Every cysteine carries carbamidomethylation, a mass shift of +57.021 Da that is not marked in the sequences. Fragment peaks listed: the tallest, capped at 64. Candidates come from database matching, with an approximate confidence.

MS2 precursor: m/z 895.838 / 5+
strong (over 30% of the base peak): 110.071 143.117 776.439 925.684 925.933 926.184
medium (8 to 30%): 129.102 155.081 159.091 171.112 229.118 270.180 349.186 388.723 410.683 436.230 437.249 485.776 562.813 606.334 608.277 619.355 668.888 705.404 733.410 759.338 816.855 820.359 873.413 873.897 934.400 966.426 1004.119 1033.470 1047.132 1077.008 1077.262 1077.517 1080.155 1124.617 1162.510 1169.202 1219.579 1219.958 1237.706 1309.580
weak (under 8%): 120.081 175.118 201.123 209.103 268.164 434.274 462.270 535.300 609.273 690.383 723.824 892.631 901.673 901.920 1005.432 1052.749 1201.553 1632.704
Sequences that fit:
- AVVAQHVAPPPGIVEIDSEKFACQWLN[Deamidated]AHFEVNPDCSVSR - probable
- AVVAQHVAPPPGIVEIDSEKFACQWLNAHFEVNPDCSVSR selected as M+1 - unlikely
A deamidated peptide is hard to tell from a heavier isotope of the unmodified one.
Modifications: deamidation on N27
Molecular formula: C198H300N54O61S2
Monoisotopic mass: 4474.1474 Da
Explained intensity: 65%
Backbone bonds with an ion: 21 of 39
Species: Homo sapiens
Stretches of unproven order: A1-V2, A4-H6, P11-G12, I16-L26, P34-D35, C36-S39
Identified fragments (top candidate): 776.44 is b8; 143.12 is a2; 110.07 is Imm-H; 171.11 is b2; 820.36 is y7; 606.33 is b6; 608.28 is y5; 1047.13 is y26+++; 437.25 is b9++; 1169.20 is y30+++; 705.40 is b7; 619.36 is b13++; 159.09 is Imm-W; 1080.16 is y27+++; 410.68 is y7++; 1124.62 is b12; 934.40 is y8; 1309.58 is y11; 1004.12 is y25+++; 816.86 is y14++; 229.12 is int. VE; 1162.51 is y10; 668.89 is b14++; 349.19 is int. PPPG; 155.08 is int. PG; 485.78 is b10++; 733.41 is b15++; 388.72 is b8++; 1033.47 is y9; 759.34 is y13++; 436.23 is int. VAQH; 562.81 is b12++; 270.18 is b3; 1237.71 is b13; 175.12 is y1; 1201.55 is y31+++; 201.12 is int. VE-CO; 462.27 is int. PPPGI; 120.08 is Imm-F; 268.16 is int. VAP; 1632.70 is y14; 723.82 is y12++; 209.10 is int. AH

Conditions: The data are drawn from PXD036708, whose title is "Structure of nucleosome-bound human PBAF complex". The sample analysed here came from Homo sapiens. Sample details: strain: Expi293F; material: purified recombinant PBAF complex bound to acetylated nucleosome; treatment: DSS cross-linking with ADP-BeF3. Digestion was done with trypsin. Measured on Q Exactive (HCD).